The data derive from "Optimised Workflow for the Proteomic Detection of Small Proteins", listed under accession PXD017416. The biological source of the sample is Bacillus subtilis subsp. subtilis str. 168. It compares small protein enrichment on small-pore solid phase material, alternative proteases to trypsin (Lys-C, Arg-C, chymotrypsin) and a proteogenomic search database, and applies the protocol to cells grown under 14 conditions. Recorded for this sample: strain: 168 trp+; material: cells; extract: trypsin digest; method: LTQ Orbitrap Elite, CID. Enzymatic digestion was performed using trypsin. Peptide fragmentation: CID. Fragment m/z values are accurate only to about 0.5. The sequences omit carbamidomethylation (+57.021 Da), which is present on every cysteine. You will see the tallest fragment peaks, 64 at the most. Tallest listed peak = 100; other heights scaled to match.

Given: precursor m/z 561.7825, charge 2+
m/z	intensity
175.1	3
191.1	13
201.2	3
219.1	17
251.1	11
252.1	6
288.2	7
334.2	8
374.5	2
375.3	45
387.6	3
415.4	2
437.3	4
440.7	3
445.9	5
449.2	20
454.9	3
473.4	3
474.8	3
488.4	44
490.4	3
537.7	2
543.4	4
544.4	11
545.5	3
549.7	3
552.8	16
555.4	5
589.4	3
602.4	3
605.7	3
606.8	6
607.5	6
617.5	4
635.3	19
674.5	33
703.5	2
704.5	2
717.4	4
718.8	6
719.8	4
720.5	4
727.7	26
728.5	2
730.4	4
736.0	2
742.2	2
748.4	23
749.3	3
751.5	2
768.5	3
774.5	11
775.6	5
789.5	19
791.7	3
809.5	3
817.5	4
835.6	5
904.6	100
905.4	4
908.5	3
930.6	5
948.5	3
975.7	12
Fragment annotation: {"288.2": "y2", "375.3": "y3", "488.4": "y4", "674.5": "y5", "789.5": "y6", "904.6": "y7", "975.7": "y8", "219.1": "b2", "334.2": "b3", "449.2": "b4", "635.3": "b5", "748.4": "b6", "835.6": "b7", "948.5": "b8", "201.2": "b2-H2O", "730.4": "b6-H2O", "817.5": "b7-H2O", "191.1": "a2", "552.8": "prec-H2O^2", "749.3": "b6 isotope", "905.4": "y7 isotope"}
First choice: FADDWLSIR
Confidence: 99%
Chemical formula: C52H75N13O15
Mass error: -0.1 ppm
Explained intensity: 67%
Organism: Bacillus subtilis